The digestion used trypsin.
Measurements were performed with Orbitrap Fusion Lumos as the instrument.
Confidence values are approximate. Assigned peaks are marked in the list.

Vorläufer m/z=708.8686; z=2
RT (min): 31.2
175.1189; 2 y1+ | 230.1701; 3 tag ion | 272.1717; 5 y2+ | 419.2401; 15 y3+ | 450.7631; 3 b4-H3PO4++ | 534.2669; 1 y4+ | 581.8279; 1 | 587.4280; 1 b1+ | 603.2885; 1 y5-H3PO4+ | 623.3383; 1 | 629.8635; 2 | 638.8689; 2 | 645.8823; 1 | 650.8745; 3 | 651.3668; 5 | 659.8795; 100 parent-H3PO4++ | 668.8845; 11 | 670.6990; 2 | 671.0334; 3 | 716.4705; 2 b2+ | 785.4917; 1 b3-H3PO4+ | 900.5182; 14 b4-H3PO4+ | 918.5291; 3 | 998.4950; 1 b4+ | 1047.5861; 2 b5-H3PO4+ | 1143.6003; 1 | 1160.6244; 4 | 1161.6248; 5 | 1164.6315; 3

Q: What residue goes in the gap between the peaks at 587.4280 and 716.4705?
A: The gap is 129.0425, which matches glutamate (E), residue mass 129.0426.

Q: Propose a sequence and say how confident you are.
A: (tmt)-K(tmt)ES(ph)DFPR
Assignment confidence: secure, 99%

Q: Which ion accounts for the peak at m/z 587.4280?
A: Peak m/z 587.4280 -> b1+: the first residue (K), charge 1+.

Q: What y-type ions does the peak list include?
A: y1, y2, y3 and y4.

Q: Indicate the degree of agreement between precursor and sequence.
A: Calculated m/z 708.8681 implies an error of +0.8 ppm.